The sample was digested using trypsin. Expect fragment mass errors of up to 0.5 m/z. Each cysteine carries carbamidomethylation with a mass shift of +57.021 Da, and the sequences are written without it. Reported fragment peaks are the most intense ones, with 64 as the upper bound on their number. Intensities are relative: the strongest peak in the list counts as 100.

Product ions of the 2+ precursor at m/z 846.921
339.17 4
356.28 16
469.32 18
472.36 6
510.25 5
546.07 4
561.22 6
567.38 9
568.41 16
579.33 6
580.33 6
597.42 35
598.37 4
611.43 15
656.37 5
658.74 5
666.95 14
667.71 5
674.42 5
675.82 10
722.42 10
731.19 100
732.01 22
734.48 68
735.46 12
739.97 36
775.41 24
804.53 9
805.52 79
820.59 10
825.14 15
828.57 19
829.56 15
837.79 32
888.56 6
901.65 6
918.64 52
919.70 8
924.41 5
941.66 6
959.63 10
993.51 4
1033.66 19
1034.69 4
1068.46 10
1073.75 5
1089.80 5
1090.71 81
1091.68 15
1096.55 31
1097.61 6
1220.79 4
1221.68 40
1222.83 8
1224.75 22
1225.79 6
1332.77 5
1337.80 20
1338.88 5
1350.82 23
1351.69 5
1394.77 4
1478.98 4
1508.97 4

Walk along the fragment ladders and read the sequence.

The neutral mass of the precursor (m/z 846.921, 2+) is 1691.827 Da.

Beginning at water plus a proton (19.018), read the y ions from the C-terminus:
y(n) 356.28: +337.26 = an unresolved gap
y(n) 469.32: +113.04 = L/I
y(n) 597.42: +128.10 = K/Q
y(n) 734.48: +137.06 = H
y(n) 805.52: +71.04 = A
y(n) 918.64: +113.12 = L/I
y(n) 1033.66: +115.02 = D
y(n) 1090.71: +57.05 = G
y(n) 1221.68: +130.97 = M
y(n) 1350.82: +129.14 = E
How far from the last y ion to MH+? 342.01 = possibly R + W (order not shown)

b fragments, read from the N-terminus, starting with one proton (1.007):
b(n) 472.36: +471.35 = an unresolved gap
b(n) 775.41: +303.05 = possibly F + R, or M(+15.99) + R (order not shown)
b(n) 888.56: +113.15 = L/I
b(n) 959.63: +71.07 = A
b(n) 1096.55: +136.92 = H
b(n) 1224.75: +128.20 = K/Q
b(n) 1337.80: +113.05 = L/I
b(n) 1394.77: +56.97 = G
b(n) 1508.97: +114.20 = N
Going from the last b ion to the whole peptide (MH+ minus water): 165.85 = an unresolved gap

So far the sequence reads {342.01}EMGDLAH(K/Q)LGN{165.85}, with masses in place of the unread parts. Each L may be isoleucine.

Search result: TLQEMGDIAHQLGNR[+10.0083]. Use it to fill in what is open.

The gap of 342.01 is TLQ, calculated 342.190.
The gap of 165.85 is R[+10.0083], calculated 166.109.
Peptide mass: 1691.829 Da (calculated).

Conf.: 99%
Ion assignments:
356.28  y3
469.32  y4
597.42  y5
734.48  y6
805.52  y7
918.64  y8
1033.66  y9
1090.71  y10
546.07  y10 2+
1221.68  y11
611.43  y11 2+
1350.82  y12
675.82  y12 2+
739.97  y13 2+
472.36  b4
775.41  b7
888.56  b8
959.63  b9
1096.55  b10
1224.75  b11
1337.80  b12
1394.77  b13
1508.97  b14
339.17  y3-NH3
579.33  y5-H2O
901.65  y8-NH3
1073.75  y10-NH3
1332.77  y12-H2O
666.95  y12-H2O 2+
941.66  b9-H2O
837.79  prec-H2O 2+
598.37  y5 M+1
735.46  y6 M+1
919.70  y8 M+1
1034.69  y9 M+1
1091.68  y10 M+1
1097.61  b10 M+1
1222.83  y11 M+1
1225.79  b11 M+1
1338.88  b12 M+1
1351.69  y12 M+1